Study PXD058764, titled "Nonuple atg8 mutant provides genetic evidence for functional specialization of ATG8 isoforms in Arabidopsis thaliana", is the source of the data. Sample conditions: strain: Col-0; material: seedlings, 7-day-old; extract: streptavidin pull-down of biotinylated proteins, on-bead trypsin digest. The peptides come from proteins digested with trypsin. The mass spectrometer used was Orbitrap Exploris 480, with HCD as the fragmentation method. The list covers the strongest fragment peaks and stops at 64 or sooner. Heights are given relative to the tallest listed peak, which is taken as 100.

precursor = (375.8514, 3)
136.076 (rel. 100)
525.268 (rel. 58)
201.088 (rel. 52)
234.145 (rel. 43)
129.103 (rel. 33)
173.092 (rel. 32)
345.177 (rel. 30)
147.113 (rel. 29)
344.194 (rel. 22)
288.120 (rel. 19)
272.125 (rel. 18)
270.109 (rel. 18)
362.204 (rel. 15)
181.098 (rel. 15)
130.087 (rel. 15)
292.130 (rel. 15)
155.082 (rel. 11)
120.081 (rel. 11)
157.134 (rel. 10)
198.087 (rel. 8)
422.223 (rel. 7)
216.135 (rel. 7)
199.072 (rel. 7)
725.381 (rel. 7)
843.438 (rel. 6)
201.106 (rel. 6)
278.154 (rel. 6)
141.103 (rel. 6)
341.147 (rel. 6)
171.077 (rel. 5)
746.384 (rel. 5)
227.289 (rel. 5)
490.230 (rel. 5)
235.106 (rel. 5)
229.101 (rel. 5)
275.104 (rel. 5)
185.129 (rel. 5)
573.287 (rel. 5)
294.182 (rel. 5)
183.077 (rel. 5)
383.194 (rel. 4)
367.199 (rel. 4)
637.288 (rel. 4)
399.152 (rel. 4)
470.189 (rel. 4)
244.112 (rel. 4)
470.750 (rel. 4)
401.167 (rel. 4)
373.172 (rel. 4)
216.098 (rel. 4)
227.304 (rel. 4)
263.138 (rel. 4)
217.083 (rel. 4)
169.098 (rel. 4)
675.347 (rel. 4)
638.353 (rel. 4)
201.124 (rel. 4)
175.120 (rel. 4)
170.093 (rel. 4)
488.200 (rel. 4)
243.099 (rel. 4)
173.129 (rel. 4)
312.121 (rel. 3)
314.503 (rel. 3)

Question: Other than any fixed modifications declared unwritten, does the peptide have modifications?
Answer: Negative.

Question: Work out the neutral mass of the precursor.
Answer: Computed: 1124.532 Da. Method: (m/z − 1.00728) × 3.

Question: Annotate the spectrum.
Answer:
m/z 129.103: y1-H2O
m/z 130.087: y1-NH3
m/z 136.076: immonium Y
m/z 147.113: y1
m/z 173.092: a2
m/z 173.129: int. SL-CO
m/z 183.077: b2-H2O
m/z 198.087: int. QS-H2O
m/z 199.072: int. ES-H2O
m/z 201.088: b2
m/z 201.124: int. SL
m/z 216.098: int. QS
m/z 216.135: y2-H2O
m/z 217.083: int. ES
m/z 234.145: y2
m/z 263.138: y4 2+
m/z 270.109: int. AES-H2O
m/z 272.125: b3
m/z 288.120: int. AES
m/z 292.130: int. YQ
m/z 344.194: y3-H2O
m/z 345.177: y3-NH3
m/z 362.204: y3
m/z 373.172: a4
m/z 401.167: b4
m/z 470.189: b5-H2O
m/z 488.200: b5
m/z 525.268: y4
m/z 638.353: y5
m/z 725.381: y6

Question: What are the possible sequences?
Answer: AEAESLYQSK (secure, 99%)

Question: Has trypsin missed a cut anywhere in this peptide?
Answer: No.

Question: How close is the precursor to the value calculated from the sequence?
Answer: We calculate m/z 375.8523, so the error is -2.3 ppm.

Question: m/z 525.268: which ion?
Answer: Assignment for m/z 525.268: y4, i.e. the last 4 residues (YQSK), charge 1+.